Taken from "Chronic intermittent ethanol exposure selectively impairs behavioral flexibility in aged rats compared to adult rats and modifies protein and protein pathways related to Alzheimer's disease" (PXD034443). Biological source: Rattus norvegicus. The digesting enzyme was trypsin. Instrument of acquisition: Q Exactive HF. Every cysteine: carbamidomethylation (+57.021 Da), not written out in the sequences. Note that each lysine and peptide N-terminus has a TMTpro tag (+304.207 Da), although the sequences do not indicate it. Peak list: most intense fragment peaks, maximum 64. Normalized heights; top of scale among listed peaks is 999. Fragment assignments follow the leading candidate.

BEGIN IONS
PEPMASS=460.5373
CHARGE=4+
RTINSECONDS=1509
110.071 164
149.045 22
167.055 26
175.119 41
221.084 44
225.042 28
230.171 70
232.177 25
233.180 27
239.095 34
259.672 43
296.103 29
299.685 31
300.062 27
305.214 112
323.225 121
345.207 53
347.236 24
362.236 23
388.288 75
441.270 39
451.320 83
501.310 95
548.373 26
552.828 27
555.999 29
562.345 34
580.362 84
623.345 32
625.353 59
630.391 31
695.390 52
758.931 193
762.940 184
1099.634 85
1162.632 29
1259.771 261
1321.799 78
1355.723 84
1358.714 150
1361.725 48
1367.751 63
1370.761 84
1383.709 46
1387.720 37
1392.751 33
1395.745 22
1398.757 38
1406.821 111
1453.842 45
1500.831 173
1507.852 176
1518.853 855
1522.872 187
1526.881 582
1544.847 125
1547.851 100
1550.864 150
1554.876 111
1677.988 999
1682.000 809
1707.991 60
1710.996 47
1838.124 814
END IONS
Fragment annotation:
mz,ion
259.672,b_2^2
299.685,b_3-NH3^2
305.214,cleaved tag
362.236,b_1
441.270,y_6^3
451.320,y_1
501.310,b_2-NH3
580.362,y_2
630.391,b_6^2
695.390,y_3
1259.771,b_6
1321.799,y_6
Shortlist:
- GRPPKDEK, 90%
Mods: only the fixed ones | Molecular formula: C63[13C]21H142N16[15N]6O22 | Calculated monoisotopic mass: 1838.1196 Da | Precursor mass error: +0.3 ppm | From protein: Cytokine-like nuclear factor N-PAC (Glyr1, Q5RKH0) | Residues: 171-178 | Species: Rattus norvegicus | Stretches of unproven order: P3-K5